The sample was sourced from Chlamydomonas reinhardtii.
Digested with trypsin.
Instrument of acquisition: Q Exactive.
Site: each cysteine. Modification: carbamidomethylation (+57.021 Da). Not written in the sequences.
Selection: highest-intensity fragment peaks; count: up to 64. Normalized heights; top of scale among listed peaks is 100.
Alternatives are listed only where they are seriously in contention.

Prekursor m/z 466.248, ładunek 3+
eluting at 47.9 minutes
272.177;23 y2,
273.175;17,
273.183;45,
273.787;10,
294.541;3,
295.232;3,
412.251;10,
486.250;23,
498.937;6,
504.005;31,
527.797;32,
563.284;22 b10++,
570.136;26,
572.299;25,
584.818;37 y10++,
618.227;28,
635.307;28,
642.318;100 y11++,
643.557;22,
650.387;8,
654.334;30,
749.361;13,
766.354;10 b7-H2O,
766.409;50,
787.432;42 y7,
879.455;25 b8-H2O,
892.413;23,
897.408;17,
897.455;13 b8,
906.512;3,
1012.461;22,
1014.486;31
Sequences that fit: {"IDMIHSSILDPR": "fairly high"}
Modified residues: none; Elemental formula: C60H101N17O19S; Calculated monoisotopic mass: 1395.7180 Da; Explained intensity: 35%; Bond coverage: 5 of 11; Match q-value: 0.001; Order not shown by the fragments: M3-H5, S6-I8, L9-D10, P11-R12